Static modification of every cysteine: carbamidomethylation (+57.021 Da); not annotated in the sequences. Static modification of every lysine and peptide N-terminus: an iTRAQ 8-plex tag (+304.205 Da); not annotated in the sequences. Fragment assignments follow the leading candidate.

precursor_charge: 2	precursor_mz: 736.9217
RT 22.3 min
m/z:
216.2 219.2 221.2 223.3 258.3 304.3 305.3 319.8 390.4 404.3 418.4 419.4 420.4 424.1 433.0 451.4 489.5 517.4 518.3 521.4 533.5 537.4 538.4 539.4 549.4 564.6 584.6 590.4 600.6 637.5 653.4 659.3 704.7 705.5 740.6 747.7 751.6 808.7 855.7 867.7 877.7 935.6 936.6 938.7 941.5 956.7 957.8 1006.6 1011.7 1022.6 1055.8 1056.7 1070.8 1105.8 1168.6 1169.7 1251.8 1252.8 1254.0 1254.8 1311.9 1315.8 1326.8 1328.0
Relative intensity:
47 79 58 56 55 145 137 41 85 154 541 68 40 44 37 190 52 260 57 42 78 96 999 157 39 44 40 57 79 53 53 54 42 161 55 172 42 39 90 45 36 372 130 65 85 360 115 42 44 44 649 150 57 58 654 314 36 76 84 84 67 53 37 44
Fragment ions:
ion	m/z
y1 +K	451.4
y2 +S	538.4
y3 +D	653.4
y4 +S	740.6
y5 +D	855.7
y6 +T	956.7
y7 +V	1055.8
b1 +I	418.4
b2 +V	517.4
b6	935.6
b7 +S	1022.6
y2-NH3	521.4
y6-H2O	938.7
b3-H2O	600.6
a1	390.4
a2	489.5
a4	705.5
b1 iso1	419.4
b2 iso1	518.3
y2 iso1	539.4
b6 iso1	936.6
y6 iso1	957.8
y7 iso1	1056.7
Rank 1: IVTDSDSK (98%)
Calculated mass: 1471.8343 Da; Mass error: -3.7 ppm; Matched intensity: 58%; Bonds covered: 7 of 7; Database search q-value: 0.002; Neutral mass: 1471.829 Da; Order not fixed by the main ion series: none

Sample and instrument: The origin of the sample is Rattus rattus. Sample details: material: INS-1E insulinoma cells; strain: INS-1E. Digestion protease: trypsin. The instrument was LTQ Orbitrap Velos, and the fragmentation method was CID. Fragment tolerance: 0.5 m/z.